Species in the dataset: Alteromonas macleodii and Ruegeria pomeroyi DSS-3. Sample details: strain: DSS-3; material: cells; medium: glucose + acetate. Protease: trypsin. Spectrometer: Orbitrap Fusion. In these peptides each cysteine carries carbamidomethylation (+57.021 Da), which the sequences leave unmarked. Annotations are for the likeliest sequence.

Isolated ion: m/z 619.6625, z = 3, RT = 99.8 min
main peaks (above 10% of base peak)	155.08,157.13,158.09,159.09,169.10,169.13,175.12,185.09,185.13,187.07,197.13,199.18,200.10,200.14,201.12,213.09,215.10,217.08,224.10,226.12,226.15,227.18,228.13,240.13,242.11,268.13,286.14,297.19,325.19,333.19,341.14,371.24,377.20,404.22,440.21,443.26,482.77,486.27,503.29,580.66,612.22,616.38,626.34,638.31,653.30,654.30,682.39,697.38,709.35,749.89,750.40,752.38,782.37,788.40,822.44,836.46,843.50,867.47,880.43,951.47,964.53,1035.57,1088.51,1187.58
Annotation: y1-17 at 158.09; y1 at 175.12; a2 at 199.18; internal APG at 226.12; b2 at 227.18; y9^2+ at 482.77; y5 at 626.34; y8 at 867.47; y9 at 964.53; y10 at 1035.57
Proposed sequence: LLSEFTMAPGIAHLSNR (90%)
Mods: none
Formula: C82H133N23O24S
Calculated monoisotopic mass: 1855.9615 Da
Error: +2.3 ppm
Backbone bonds with an ion: 6 of 16
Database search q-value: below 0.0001
Species: Ruegeria pomeroyi
Measured neutral mass: 1855.966 Da
Order taken from the database: S3-M7, G10-A12, H13-N16
Likely co-fragmented peptide: EGVAQVFEAMR/2 at m/z 618.81, with b2 at 187.07; b3 at 286.14; y3 at 377.20; y5 at 653.30; y6 at 752.38; y7 at 880.43; y8 at 951.47